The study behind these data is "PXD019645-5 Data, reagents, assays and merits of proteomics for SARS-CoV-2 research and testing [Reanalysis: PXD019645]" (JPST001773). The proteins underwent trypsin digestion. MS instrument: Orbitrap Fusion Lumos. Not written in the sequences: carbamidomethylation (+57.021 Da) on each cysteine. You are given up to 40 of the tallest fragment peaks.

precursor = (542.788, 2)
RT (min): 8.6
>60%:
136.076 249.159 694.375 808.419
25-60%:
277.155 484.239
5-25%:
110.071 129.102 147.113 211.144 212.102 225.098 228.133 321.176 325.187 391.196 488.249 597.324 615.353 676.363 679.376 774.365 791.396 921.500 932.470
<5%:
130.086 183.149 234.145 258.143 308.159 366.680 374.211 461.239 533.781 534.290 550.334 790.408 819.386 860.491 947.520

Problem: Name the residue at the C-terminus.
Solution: K (lysine).

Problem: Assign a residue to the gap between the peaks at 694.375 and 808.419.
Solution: The match is asparagine (N): gap 114.044, residue mass 114.043.

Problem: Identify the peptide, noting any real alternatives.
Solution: YLNPLYSSK [very strong]

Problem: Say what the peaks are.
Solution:
  129.10 y1-H2O
  130.09 y1-NH3
  136.08 Y immonium
  147.11 y1
  183.15 internal-PL-CO
  211.14 internal-PL
  212.10 internal-NP
  228.13 internal-LN
  234.15 y2
  249.16 a2
  277.16 b2
  321.18 y3
  325.19 internal-LNP
  391.20 b3
  461.24 internal-PLYS
  484.24 y4
  488.25 b4
  533.78 precursor-H2O++
  597.32 y5
  676.36 y6-H2O
  694.38 y6
  790.41 y7-H2O
  791.40 y7-NH3
  808.42 y7
  921.50 y8

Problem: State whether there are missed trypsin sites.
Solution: Missed cleavages: none.

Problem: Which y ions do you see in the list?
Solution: y1, y2, y3, y4, y5, y6, y7 and y8.

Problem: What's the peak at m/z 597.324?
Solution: m/z 597.324 is due to y5, that is, the last 5 residues (LYSSK), charge 1+.

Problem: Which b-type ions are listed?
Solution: b2, b3 and b4.